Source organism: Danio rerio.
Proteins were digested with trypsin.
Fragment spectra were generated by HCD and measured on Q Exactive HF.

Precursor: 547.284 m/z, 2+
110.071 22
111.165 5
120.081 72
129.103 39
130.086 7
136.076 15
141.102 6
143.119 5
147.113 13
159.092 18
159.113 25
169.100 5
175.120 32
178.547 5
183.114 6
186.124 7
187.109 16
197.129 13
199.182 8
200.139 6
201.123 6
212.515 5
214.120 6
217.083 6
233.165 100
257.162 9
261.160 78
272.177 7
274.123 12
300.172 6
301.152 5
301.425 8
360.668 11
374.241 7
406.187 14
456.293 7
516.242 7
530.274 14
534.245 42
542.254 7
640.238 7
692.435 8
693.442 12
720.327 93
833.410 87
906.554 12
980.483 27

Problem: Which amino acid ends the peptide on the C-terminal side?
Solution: Arginine, symbol R.

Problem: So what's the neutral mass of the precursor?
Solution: 1092.553 Da; that is (m/z − 1.00728) times 2.

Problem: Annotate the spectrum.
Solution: 175.120 y1 | 406.187 y3 | 534.245 y4 | 720.327 y5 | 360.668 y5++ | 833.410 y6 | 980.483 y7 | 261.160 b2 | 374.241 b3 | 233.165 a2 | 272.177 int(IW-CO) | 300.172 int(IW) | 120.081 imm F | 159.092 imm W

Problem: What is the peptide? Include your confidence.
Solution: IFIWQAC[+57.0215]R
Confidence: 0.99

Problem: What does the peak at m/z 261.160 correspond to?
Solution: m/z 261.160 is due to b2, that is, the first 2 residues (IF), charge 1+.

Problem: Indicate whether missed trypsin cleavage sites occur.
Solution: No, none.

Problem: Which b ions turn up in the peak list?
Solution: b2 and b3.

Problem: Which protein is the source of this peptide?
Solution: Caspase-6 (casp6a, Q52KK6), residues 167 to 174; the same sequence is also encoded elsewhere (other genes: 2).